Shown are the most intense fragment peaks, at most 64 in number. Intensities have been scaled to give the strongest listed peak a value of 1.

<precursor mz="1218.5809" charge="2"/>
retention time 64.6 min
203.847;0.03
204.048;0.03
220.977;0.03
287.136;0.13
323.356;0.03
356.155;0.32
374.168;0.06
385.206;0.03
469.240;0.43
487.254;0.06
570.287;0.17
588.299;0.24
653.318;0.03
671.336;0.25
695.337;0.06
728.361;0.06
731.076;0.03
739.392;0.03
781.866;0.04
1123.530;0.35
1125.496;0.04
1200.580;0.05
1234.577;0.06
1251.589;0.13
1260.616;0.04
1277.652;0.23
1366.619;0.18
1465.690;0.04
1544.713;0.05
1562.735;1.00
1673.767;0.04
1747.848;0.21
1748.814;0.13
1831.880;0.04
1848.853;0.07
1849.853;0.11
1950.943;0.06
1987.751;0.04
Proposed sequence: [Carbamyl]-GSVSLTTGQPVDQPTTESC[Carbamidomethyl]STLK, 0.99
Modifications: carbamylation on the N-terminus and carbamidomethylation on C19
Error: -0.6 ppm
Matched intensity: 78%
From protein: Zinc finger protein 644 (ZNF644, Q9H582)
Position in protein: 134-156
Order not shown by the fragments: G1-V3, T7-Q9, P14-E17, S18-K23
Identified fragments: 287.14: b3, 356.16: b4-H2O, 374.17: b4, 469.24: b5-H2O, 487.25: b5, 570.29: b6-H2O, 588.30: b6, 671.34: b7-H2O, 695.34: y6, 728.36: b8-H2O, 781.87: y14++, 1123.53: y10, 1234.58: y11-NH3, 1251.59: y11, 1366.62: y12, 1465.69: y13, 1544.71: y14-H2O, 1562.74: y14, 1673.77: y15-NH3, 1848.85: y17, 1849.85: y17 M+1

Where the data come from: Species: Homo sapiens. The sample: strain: U2OS; treatment: hydroxyurea; time: 24 h; extract: His10-SUMO-2 conjugate purification (denaturing). Protein digestion was performed with trypsin. Fragmentation | HCD.